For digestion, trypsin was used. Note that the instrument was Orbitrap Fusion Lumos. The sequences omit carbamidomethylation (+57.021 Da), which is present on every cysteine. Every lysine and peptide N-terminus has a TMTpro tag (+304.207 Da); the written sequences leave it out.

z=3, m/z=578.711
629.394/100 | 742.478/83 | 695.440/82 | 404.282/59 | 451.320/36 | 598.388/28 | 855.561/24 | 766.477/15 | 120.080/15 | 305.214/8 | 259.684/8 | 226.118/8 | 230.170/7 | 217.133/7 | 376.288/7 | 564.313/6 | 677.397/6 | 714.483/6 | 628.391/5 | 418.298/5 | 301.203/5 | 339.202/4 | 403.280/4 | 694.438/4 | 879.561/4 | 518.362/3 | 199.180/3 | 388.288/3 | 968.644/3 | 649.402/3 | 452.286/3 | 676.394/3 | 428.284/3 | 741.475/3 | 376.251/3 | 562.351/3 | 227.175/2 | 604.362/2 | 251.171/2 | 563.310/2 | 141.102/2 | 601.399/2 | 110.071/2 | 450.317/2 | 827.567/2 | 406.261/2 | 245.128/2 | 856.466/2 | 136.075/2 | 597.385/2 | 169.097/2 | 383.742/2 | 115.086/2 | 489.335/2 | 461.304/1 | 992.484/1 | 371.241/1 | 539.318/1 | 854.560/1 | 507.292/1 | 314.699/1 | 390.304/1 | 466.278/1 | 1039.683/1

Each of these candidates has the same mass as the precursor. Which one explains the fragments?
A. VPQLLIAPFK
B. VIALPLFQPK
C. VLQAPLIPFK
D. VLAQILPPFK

VPQLLIAPFK (A). Matched b and y ion counts: 12 for A, 2 for B, 6 for C and 5 for D.

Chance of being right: 0.99
Fragment assignments: y1 at 451.320, y2 at 598.388, y3 at 695.440, y4 at 766.477, y4++ at 383.742, y5 at 879.561, b1 at 404.282, b3 at 629.394, b4 at 742.478, b5 at 855.561, b6 at 968.644, b7 at 1039.683, a1 at 376.288, a3 at 601.399, a4 at 714.483, a5 at 827.567, internal-AP-CO at 141.102, internal-AP at 169.097, internal-LL-CO at 199.180, internal-PF-CO at 217.133, internal-PQ at 226.118, internal-LL at 227.175, internal-PF at 245.128, internal-PQL at 339.202, internal-PQLL at 452.286, immonium F at 120.080, cleaved tag at 305.214